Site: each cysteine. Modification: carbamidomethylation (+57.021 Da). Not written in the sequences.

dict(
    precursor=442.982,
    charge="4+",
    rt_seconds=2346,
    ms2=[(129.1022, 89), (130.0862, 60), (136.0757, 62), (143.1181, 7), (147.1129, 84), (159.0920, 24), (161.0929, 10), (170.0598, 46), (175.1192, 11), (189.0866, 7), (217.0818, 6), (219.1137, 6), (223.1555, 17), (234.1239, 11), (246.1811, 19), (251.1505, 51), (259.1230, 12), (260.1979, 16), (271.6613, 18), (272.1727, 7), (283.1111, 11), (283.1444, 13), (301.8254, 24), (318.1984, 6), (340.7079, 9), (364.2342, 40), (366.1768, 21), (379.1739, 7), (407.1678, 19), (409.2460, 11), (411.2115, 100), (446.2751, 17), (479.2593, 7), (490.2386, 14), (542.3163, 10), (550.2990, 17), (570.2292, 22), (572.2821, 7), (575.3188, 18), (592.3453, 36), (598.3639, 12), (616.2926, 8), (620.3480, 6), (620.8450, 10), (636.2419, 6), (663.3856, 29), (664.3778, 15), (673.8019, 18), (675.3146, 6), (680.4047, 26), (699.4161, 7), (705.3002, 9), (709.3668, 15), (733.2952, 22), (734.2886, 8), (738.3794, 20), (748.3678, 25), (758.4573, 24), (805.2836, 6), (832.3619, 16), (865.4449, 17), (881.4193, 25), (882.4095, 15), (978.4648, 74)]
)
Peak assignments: 147.1129 y1 +K; 246.1811 y2 +V; 409.2460 y3 +Y; 709.3668 y5 +HY; 881.4193 y7 +GD; 978.4648 y8 +P; 364.2342 b3 +LLH; 592.3453 b5 +LD; 663.3856 b6 +A; 129.1022 y1-H2O; 130.0862 y1-NH3; 366.1768 int(HLD); 407.1678 int(PGDH); 479.2593 int(LHLD); 570.2292 int(PGDHY); 733.2952 int(PGDHYY); 136.0757 imm. Y
What it could be:
#1 LLHLDAQPGDHYYVK (95%)
Matched intensity: 46%; Cleavages seen: 9 of 14; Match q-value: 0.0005; Protein: PWWP domain-containing protein (SMACR_04341, A0A8S9A1I4); Residues whose order the peaks leave open: L1-H3, L4-D5, G9-D10, H11-Y12

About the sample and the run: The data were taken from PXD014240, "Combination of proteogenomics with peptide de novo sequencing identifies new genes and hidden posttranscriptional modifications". The sample was sourced from Sordaria macrospora. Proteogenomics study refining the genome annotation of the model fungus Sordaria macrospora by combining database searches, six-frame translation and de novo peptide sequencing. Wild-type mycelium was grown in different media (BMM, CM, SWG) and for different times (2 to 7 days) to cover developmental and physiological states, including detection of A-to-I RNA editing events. Recorded for this sample: strain: R19027 (wild type); genotype: wild type; genome: PRJNA391581; material: mycelium; time: 7 days; medium: BMM liquid medium; method: trypsin digestion, pH 8. Proteins were digested with trypsin.